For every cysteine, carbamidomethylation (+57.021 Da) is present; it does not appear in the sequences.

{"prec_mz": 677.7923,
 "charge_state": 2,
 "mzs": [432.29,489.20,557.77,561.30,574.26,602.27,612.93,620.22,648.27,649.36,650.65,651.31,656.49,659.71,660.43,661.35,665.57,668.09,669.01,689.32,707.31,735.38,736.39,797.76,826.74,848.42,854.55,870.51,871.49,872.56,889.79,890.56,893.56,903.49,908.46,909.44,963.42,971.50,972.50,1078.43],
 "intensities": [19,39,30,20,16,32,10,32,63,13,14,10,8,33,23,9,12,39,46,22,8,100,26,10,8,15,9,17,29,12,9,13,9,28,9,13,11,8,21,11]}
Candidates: {"EFDDLSSEEQR": "99%"}
Modified residues: none; Monoisotopic mass: 1353.5685 Da; Mass error: +1.2 ppm; Intensity explained: 54%; Bond coverage: 7 of 10; Precursor neutral mass: 1353.570 Da
Ion assignments:
735.38: y6
648.27: y5
669.01: precursor-H2O²⁺
489.20: b4-H2O
620.22: b5
602.27: b5-H2O
736.39: y6+i
689.32: b6-H2O
561.30: y4
432.29: y3
848.42: y7
649.36: y5+i
1078.43: y9
963.42: y8
707.31: b6

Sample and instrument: Sample organism: Magallana gigas. The sample: material: gill mitochondria; extract: phosphoprotein-enriched mitochondrial proteins. The digest was prepared with trypsin. Fragment masses are of low resolution, good to about 0.5 m/z.